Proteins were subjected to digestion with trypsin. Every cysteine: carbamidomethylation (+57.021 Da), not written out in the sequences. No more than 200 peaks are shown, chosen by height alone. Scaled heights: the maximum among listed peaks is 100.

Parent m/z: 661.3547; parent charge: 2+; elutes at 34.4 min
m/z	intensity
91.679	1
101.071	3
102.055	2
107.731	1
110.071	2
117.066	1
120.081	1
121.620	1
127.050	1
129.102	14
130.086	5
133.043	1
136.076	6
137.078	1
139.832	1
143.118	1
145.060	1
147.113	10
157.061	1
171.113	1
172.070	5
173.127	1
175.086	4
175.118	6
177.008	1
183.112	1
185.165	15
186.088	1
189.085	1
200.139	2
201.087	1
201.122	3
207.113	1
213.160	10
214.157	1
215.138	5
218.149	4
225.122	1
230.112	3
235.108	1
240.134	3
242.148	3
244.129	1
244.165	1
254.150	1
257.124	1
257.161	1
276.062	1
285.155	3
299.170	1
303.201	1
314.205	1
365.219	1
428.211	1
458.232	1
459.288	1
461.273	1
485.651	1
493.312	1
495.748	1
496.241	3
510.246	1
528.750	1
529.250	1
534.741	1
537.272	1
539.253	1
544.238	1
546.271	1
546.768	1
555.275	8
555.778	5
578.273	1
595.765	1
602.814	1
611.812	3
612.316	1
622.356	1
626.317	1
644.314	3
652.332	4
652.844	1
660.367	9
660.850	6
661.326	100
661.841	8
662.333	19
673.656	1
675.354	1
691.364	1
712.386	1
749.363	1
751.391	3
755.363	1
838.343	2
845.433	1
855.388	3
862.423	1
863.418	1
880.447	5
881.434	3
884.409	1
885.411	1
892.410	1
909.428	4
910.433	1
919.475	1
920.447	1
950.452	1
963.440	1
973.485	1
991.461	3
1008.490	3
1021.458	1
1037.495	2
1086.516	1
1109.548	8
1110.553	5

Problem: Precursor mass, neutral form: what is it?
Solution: Subtract 1.00728 from the m/z and multiply the result by 2: 1320.695 Da.

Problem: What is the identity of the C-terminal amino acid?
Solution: Lysine, i.e. K.

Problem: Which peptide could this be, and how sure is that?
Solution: VLTQEEEKFAK
Confidence in the match: 0.99

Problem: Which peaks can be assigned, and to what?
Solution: 101.071 -> imm(Q), 102.055 -> imm(E), 120.081 -> imm(F), 129.102 -> y_1-H2O+, 130.086 -> y_1-NH3+, 147.113 -> y_1+, 185.165 -> a_2+, 200.139 -> y_2-H2O+, 201.122 -> y_2-NH3+, 213.160 -> b_2+, 215.138 -> LT internal, 218.149 -> y_2+, 230.112 -> TQ internal, 314.205 -> b_3+, 365.219 -> y_3+, 493.312 -> y_4+, 495.748 -> y_8-H2O++, 496.241 -> y_8-NH3++, 546.271 -> y_9-H2O++, 546.768 -> y_9-H2O++ iso1, 555.275 -> y_9++, 555.778 -> y_9++ iso1, 602.814 -> y_10-H2O++, 611.812 -> y_10++, 612.316 -> y_10++ iso1, 622.356 -> y_5+, 652.844 -> parent-NH3++, 751.391 -> y_6+, 862.423 -> y_7-H2O+, 863.418 -> y_7-NH3+, 880.447 -> y_7+, 991.461 -> y_8-NH3+, 1008.490 -> y_8+, 1109.548 -> y_9+, 1110.553 -> y_9+ iso1

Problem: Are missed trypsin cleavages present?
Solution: 1 found, after K8.

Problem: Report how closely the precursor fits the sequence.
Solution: Calculated m/z 661.3535 implies an error of +1.8 ppm.

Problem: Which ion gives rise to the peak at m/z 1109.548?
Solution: m/z 1109.548, ion y_9+, the last 9 residues (TQEEEKFAK), charge 1+.